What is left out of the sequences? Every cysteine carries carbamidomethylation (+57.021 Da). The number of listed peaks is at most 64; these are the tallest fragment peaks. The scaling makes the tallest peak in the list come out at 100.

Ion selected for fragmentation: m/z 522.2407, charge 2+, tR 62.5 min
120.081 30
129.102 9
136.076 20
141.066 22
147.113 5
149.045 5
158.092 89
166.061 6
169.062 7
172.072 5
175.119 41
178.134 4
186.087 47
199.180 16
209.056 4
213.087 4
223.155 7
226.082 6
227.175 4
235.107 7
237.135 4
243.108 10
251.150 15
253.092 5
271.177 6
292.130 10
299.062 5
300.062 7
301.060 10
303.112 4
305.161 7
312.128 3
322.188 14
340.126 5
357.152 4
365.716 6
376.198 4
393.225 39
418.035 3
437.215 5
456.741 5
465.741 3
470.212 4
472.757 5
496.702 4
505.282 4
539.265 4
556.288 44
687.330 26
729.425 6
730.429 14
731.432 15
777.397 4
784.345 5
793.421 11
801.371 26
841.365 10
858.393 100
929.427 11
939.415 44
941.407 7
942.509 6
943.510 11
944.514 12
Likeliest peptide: NAGNMYAFR (confidence 0.99)
Mods: none
Formula: C45H66N14O13S
Precursor error: +1.3 ppm
Cleavages seen: 8 of 8
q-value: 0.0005
Observed mass: 1042.467 Da
Peptide ends: one end was not made by the enzyme
Residues whose order the peaks leave open: none
Ion assignments: 175.12: y1, 322.19: y2, 393.23: y3, 556.29: y4, 687.33: y5, 801.37: y6, 858.39: y7, 929.43: y8, 186.09: b2, 243.11: b3, 357.15: b4, 305.16: y2-NH3, 376.20: y3-NH3, 539.27: y4-NH3, 784.35: y6-NH3, 841.37: y7-NH3, 169.06: b2-NH3, 226.08: b3-NH3, 340.13: b4-NH3, 158.09: a2, 172.07: int GN, 235.11: int YA, 303.11: int GNM, 120.08: Imm-F, 136.08: Imm-Y

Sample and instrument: The sample derives from Dicentrarchus labrax. Sample details: material: blood serum. Proteolysis was carried out with trypsin. Measured on Orbitrap Exploris 480.